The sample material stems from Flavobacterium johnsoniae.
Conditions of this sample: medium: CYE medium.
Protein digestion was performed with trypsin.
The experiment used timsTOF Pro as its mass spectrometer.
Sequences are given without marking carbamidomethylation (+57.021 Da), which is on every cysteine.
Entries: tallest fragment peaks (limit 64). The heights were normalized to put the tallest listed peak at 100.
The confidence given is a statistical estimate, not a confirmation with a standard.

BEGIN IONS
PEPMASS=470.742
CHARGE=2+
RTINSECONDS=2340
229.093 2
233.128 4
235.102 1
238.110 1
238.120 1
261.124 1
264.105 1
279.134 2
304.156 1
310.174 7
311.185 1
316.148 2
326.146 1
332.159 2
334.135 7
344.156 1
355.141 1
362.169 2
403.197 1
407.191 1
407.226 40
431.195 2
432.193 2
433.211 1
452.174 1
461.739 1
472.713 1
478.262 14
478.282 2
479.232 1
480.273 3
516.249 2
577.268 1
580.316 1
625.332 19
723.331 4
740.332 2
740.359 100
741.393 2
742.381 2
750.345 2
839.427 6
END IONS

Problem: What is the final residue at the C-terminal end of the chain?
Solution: Lysine (K)

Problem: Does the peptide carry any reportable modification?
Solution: No, none to report.

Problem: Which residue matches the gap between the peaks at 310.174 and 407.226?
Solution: They sit 97.052 apart, and that matches proline (P) (residue mass 97.053).

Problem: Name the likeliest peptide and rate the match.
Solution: TVDFAPYK (0.99)

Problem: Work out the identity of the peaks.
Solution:
- 740.359: y6
- 407.226: y3
- 625.332: y5
- 478.262: y4
- 310.174: y2
- 334.135: internal-DFA
- 839.427: y7
- 723.331: y6-NH3
- 233.128: internal-PY-CO
- 332.159: internal-APY
- 516.249: b5-H2O
- 362.169: y6-NH3 2+
- 316.148: b3
- 461.739: parent-H2O 2+
- 261.124: internal-PY

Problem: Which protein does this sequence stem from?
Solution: DUF4136 domain-containing protein (SAMN05444388_11386, A0A1M6S526), residues 30 to 37.